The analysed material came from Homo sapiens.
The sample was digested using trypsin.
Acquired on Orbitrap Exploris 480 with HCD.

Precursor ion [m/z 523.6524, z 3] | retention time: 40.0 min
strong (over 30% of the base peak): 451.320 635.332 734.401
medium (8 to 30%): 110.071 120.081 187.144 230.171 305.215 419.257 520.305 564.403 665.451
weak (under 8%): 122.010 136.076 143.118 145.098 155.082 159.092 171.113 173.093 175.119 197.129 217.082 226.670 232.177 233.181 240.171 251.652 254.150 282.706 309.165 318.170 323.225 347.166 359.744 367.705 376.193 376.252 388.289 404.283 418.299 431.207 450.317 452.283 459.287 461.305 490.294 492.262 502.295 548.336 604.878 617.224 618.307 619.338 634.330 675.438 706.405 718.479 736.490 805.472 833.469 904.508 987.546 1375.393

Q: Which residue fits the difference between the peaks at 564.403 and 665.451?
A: Taking the difference yields 101.048, in agreement with threonine (T), residue mass 101.048.

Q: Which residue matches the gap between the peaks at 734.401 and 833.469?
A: A gap of 99.068 fits valine (V), residue mass 99.068.

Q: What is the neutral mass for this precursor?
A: Mass (neutral) 1567.935 Da, computed as (m/z − 1.00728) × 3.

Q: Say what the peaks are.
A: {"635.332": "b3", "734.401": "b4", "451.320": "y1", "564.403": "y2", "305.215": "intact tag", "665.451": "y3", "520.305": "b2", "419.257": "b1", "833.469": "b5", "706.405": "a4", "736.490": "y4", "143.118": "internal VA-CO", "173.093": "internal AT", "502.295": "b2-H2O", "155.082": "internal AT-H2O", "282.706": "y2++", "145.098": "internal AT-CO", "171.113": "internal VA", "359.744": "y4-H2O++", "904.508": "b6", "217.082": "internal TD", "987.546": "b7-H2O", "618.307": "b3-NH3", "805.472": "a5", "718.479": "y4-H2O"}

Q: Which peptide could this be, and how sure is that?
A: [TMTpro]-NTDVVATLK[TMTpro] - confident

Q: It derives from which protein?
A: Hepatoma-derived growth factor-related protein 2 (HDGFL2, Q7Z4V5), residues 516 to 524.

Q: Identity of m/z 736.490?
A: Ion: y4. m/z: 736.490. Corresponds to the last 4 residues (ATLK), charge 1+.

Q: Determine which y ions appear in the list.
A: y1, y2, y3 and y4.

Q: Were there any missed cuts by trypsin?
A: Zero missed sites.